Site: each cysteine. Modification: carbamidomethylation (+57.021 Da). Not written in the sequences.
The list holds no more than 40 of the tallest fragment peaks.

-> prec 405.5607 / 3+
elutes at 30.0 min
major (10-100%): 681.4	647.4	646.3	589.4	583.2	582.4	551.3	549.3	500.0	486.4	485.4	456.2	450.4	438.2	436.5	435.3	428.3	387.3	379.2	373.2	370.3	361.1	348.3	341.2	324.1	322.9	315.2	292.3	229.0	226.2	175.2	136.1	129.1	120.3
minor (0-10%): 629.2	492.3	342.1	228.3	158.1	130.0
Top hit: INNKVPGLGM[Oxidation]R (very strong, 99%)
Modified residues: oxidation on M10 | Elemental formula: C51H91N17O15S | Bonds covered: 7 of 10 | Stretches of unproven order: I1-N2, N3-K4, G9-M10
Explained peaks: 646.3 = y6, 175.2 = y1, 647.4 = y6 13C, 379.2 = y3, 549.3 = y5, 551.3 = y10^2+ or b5-H2O, 373.2 = y7^2+, 492.3 = y4, 158.1 = y1-NH3, 228.3 = b2

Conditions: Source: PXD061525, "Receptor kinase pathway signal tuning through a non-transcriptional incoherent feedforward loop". Biological source: Arabidopsis thaliana. The study asks how CLE45 peptide signalling through the receptor kinase BAM3 regulates its downstream effector MAKR5 in Arabidopsis vascular development. MAKR5-GFP was immunoprecipitated from wild-type or bam3-2 backgrounds after mock or CLE45 treatment in three experiments (roots, seedlings, VISUAL-assay cotyledons). Interactors and MAKR5 phosphorylation were analysed by LC-MS/MS. Experimental condition: treatment: CLE45 peptide; material: roots; dose: 20 nM; time: 3 h treatment; extract: anti-GFP immunoprecipitate, gel lane 15-250 kDa. The sample was digested using trypsin. Data acquired on Orbitrap Fusion. Expect fragment mass errors of up to 0.5 m/z.